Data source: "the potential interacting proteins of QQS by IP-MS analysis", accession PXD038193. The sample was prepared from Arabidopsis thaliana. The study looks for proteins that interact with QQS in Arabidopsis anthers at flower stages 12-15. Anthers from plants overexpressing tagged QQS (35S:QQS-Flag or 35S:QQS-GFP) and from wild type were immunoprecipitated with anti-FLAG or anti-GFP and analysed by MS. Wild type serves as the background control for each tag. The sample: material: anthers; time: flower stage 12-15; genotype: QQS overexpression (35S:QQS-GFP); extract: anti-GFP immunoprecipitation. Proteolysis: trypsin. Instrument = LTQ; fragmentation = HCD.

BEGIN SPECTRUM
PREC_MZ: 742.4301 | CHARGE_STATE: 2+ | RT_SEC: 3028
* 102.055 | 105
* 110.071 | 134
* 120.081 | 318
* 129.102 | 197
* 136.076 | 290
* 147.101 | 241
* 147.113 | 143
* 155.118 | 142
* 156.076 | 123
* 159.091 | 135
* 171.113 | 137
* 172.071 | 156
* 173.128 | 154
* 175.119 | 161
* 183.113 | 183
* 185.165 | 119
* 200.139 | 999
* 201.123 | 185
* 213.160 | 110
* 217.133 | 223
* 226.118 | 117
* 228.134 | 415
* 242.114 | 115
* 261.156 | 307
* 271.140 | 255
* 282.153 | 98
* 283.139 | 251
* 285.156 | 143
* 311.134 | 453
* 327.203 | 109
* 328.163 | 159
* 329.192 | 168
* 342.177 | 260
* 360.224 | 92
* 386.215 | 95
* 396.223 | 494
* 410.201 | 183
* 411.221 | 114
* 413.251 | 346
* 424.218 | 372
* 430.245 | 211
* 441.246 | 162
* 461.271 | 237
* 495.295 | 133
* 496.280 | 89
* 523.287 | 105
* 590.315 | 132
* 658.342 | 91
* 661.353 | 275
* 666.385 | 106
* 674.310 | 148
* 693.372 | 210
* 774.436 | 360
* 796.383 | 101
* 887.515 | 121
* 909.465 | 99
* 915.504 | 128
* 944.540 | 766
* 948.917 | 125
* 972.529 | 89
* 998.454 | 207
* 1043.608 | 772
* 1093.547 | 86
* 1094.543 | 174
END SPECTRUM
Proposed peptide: LGNGVVGILAETVNK
Confidence in the match: 99%
Modifications: none
Molecular formula: C65H114N18O21
Calculated mass: 1482.8406 Da
Explained intensity: 40%
Bonds covered: 13 of 14
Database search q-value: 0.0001
Neutral mass: 1482.846 Da
Stretches of unproven order: L1-G2
Peak annotations: 102.055: imm(E), 129.102: y(1)-H2O, 147.113: y(1), 171.113: b(2), 261.156: y(2), 271.140: NGV internal, 285.156: b(3), 328.163: GNGV internal, 342.177: b(4), 360.224: y(3), 413.251: a(5), 424.218: b(5)-NH3, 441.246: b(5), 461.271: y(4), 523.287: b(6)-NH3, 590.315: y(5), 661.353: y(6), 774.436: y(7), 887.515: y(8), 944.540: y(9), 1043.608: y(10)